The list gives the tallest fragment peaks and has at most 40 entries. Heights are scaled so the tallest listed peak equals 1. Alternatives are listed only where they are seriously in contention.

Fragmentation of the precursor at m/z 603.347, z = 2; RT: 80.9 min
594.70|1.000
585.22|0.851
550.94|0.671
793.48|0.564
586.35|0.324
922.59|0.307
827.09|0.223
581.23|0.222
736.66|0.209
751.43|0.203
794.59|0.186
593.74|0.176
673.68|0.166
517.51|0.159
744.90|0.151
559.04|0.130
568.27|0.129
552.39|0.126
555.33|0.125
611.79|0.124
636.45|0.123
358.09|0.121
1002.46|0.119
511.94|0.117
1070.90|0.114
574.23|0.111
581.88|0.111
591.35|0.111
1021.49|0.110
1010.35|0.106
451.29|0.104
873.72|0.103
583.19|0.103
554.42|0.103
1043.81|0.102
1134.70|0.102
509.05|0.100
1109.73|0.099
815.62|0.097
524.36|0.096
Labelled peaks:
736.66  y6
793.48  y7 +G
922.59  y8 +E
1134.70  y10 +LV
568.27  y10^2
1021.49  y9 or b10
594.70  precursor-H2O^2
Proposed peptide: ALVEGPLNNLR[Label:13C(6)15N(4)]
Estimated probability: 99%
Formula: C46[13C]6H90N12[15N]4O16
Calculated mass: 1204.6803 Da
Backbone bonds with an ion: 4 of 10
Protein match: Regulator of nonsense transcripts 1 (Upf1, Q9EPU0)
Protein positions: 903-913
Measured neutral mass: 1204.679 Da
Order not shown by the fragments: L2-V3, P6-R11

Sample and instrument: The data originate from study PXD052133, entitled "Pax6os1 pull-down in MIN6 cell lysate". Sample: Mus musculus. Experimental condition: strain: MIN6; material: cell lysate; treatment: RNA pull-down; bait: Pax6os1 (heavy) mixed with Slc16a1 3' UTR control (light). The digest was prepared with trypsin. Acquisition: CID on Orbitrap Fusion. Fragment masses are of low resolution, good to about 0.5 m/z.